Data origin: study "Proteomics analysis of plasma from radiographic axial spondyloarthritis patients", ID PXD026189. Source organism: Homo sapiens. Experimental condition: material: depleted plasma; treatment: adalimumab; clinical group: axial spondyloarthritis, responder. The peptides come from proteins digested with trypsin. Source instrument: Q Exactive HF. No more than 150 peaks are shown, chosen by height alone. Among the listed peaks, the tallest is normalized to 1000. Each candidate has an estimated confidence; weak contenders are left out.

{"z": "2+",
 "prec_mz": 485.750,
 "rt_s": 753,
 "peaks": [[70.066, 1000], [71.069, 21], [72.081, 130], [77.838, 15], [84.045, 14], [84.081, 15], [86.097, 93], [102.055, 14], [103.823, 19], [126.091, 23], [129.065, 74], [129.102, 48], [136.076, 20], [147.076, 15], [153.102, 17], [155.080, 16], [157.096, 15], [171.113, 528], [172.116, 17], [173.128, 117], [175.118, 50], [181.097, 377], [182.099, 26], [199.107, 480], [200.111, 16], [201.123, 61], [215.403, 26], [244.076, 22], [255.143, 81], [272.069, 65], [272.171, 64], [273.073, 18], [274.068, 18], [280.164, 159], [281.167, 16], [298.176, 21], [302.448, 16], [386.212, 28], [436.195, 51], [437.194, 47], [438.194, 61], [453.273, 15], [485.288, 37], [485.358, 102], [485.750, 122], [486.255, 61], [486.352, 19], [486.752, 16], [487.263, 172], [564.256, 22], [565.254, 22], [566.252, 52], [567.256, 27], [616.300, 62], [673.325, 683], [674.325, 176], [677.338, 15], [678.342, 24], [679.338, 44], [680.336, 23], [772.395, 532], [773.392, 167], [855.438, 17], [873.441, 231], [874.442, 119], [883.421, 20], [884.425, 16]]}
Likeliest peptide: PTVGETNPR 99%
Modifications: none
Chemical formula: C40H67N13O15
Share of listed intensity explained: 82%
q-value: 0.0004
Protein's organism: Homo sapiens
Observed mass: 969.485 Da
Cleavage: one end was not made by the enzyme
Residues whose order the peaks leave open: E5-T6
Ions assigned: 70.066 -> P immonium, 71.069 -> P immonium isotope, 72.081 -> V immonium, 84.045 -> E-H2O immonium, 102.055 -> E immonium, 129.102 -> int VG-CO, 157.096 -> int VG, 171.113 -> a2, 172.116 -> a2 isotope, 173.128 -> int TV-CO, 175.118 -> y1, 181.097 -> b2-H2O, 182.099 -> b2-H2O isotope, 199.107 -> b2, 200.111 -> b2 isotope, 201.123 -> int TV, 255.143 -> y2-NH3, 272.171 -> y2, 280.164 -> b3-H2O, 281.167 -> b3-H2O isotope, 298.176 -> b3, 386.212 -> y3, 485.750 -> p 2+, 486.255 -> p 2+ isotope, 486.752 -> p 2+ 2nd isotope, 616.300 -> y5, 673.325 -> y6, 674.325 -> y6 isotope, 772.395 -> y7, 773.392 -> y7 isotope, 855.438 -> y8-H2O, 873.441 -> y8, 874.442 -> y8 isotope